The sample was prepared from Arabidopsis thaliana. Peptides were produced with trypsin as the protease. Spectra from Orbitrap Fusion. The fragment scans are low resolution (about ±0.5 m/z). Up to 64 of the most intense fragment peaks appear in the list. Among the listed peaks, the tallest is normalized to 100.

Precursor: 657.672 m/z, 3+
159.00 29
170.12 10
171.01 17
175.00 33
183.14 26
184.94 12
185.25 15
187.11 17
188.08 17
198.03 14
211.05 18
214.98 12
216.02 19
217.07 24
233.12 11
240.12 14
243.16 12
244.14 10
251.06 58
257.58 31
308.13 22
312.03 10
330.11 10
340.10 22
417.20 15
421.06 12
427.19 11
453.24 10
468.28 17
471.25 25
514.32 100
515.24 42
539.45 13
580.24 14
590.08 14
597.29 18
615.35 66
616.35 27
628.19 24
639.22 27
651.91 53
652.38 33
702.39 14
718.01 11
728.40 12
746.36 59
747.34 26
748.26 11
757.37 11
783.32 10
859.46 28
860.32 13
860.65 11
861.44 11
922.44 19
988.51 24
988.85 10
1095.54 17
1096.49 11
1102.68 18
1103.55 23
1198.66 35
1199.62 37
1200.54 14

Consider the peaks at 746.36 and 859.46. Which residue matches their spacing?
The peaks are 113.10 apart, matching leucine or isoleucine (L/I) with residue mass 113.08.

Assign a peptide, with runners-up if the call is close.
QSNWEKPLELMTPLER
Posterior probability: 99%

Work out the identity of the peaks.
- 159.00: immonium W
- 175.00: y1
- 216.02: b2
- 257.58: y4(2+)
- 308.13: y5(2+)
- 330.11: b3
- 417.20: y3
- 514.32: y4
- 515.24: y4+i
- 597.29: y5-H2O
- 615.35: y5
- 616.35: y5+i
- 628.19: b5-NH3
- 651.91: precursor-H2O(3+)
- 728.40: y12(2+) or y6-H2O
- 746.36: y6
- 747.34: y6+i
- 859.46: y7
- 860.32: y7+i
- 922.44: y15(2+)
- 988.51: y8
- 1198.66: y10

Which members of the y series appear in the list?
y1, y3, y4, y5, y6, y7, y8, y10 and y15.

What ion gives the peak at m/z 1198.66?
The peak at m/z 1198.66 is the ion y10, which here means the last 10 residues (PLELMTPLER), charge 1+.

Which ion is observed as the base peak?
Ion: y4. m/z: 514.32. Corresponds to the last 4 residues (PLER), charge 1+.